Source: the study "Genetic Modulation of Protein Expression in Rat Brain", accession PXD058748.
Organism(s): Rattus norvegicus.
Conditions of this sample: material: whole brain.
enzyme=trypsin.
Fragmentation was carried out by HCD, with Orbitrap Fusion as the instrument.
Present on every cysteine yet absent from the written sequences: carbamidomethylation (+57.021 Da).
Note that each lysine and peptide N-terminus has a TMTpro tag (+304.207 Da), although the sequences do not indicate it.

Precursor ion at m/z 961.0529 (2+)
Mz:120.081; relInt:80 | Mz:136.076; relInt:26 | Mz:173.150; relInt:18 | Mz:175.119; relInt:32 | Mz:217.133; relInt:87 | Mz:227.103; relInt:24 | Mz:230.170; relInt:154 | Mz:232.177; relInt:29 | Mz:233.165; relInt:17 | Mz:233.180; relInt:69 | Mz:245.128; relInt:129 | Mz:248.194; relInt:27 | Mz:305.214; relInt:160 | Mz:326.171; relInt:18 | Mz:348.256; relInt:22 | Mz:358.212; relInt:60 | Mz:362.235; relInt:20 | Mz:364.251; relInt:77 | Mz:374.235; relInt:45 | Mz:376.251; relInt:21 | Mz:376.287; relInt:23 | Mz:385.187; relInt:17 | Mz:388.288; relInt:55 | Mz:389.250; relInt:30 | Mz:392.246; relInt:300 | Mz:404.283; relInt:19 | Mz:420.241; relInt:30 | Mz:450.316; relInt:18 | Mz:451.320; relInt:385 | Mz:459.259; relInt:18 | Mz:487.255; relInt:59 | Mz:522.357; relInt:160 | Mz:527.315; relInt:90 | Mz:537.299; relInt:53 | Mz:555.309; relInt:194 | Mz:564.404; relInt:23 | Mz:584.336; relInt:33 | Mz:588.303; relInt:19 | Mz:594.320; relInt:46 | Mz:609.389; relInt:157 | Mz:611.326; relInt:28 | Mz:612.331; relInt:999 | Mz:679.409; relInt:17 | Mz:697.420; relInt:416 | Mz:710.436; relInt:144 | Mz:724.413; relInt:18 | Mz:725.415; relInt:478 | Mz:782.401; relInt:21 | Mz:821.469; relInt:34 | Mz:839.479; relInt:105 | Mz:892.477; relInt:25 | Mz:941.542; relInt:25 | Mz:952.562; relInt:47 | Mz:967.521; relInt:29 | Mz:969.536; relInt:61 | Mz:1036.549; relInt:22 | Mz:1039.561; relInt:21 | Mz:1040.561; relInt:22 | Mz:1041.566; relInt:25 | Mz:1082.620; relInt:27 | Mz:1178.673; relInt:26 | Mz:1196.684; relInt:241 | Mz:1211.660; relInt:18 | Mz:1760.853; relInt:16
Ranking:
#1 SYGIPFIETSAK, probability 99%
Modifications: only the fixed ones; Formula: C77[13C]14H143N15[15N]4O25; Matched intensity: 83%; Bonds covered: 10 of 11; Neutral mass: 1920.091 Da
Ions assigned:
imm(F) 120.08
imm(Y) 136.08
internal PF-CO 217.13
internal PF 245.13
cleaved tag 305.21
internal IPF 358.21
a1 364.25
b1 392.25
y1 451.32
internal PFIE 487.26
y2 522.36
a2 527.32
b2-H2O 537.30
b2 555.31
a3 584.34
internal PFIET 588.30
b3-H2O 594.32
y3 609.39
b3 612.33
a4 697.42
y4 710.44
b4 725.42
y5-H2O 821.47
y5 839.48
a6 941.54
y6 952.56
b6 969.54
b7 1082.62
y8-H2O 1178.67
y8 1196.68
b8 1211.66